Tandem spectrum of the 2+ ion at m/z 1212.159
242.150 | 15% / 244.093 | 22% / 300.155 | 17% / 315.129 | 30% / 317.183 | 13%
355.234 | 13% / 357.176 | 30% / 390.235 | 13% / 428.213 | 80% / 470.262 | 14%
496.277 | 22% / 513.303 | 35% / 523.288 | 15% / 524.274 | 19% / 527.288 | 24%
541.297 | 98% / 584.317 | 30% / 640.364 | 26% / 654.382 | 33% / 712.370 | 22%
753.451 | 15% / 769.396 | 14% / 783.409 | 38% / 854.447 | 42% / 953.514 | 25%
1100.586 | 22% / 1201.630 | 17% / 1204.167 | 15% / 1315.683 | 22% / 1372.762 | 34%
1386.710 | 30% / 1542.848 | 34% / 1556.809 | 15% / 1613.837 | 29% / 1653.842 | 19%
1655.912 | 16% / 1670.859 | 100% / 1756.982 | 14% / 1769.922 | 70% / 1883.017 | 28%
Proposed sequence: IADQLIVGGGIANTFVAAQGHSVGK (very high, 99%)
Monoisotopic mass: 2422.2969 Da | Backbone bonds with an ion: 18 of 24 | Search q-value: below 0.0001 | Measured neutral mass: 2422.303 Da | Order not fixed by the main ion series: I1-D3, G10-I11, S22-K25
Ions assigned:
390.235	y4
527.288	y5 +H
584.317	y6 +G
712.370	y7 +Q
783.409	y8 +A
854.447	y9 +A
953.514	y10 +V
1100.586	y11 +F
1201.630	y12 +T
1315.683	y13 +N
1386.710	y14 +A
1556.809	y16 +GI
1613.837	y17 +G
1670.859	y18 +G
1769.922	y19 +V
1883.017	y20 +I
300.155	b3 +IAD
428.213	b4 +Q
541.297	b5 +L
654.382	b6 +I
753.451	b7 +V
1653.842	y18-NH3
523.288	b5-H2O
524.274	b5-NH3
513.303	a5
242.150	QL internal
244.093	DQ internal
315.129	ADQ internal
355.234	QLI internal
357.176	DQL internal
470.262	DQLI internal

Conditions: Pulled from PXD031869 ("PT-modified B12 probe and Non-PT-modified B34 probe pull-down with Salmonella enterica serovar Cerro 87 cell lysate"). Organism(s): Salmonella enterica subsp. enterica serovar Cerro. Sample details: strain: Cerro 87; material: cell lysate pull-down; medium: LB; treatment: PT-modified DNA probe B12 pull-down. Peptides were generated by digestion with trypsin. Measured on Q Exactive.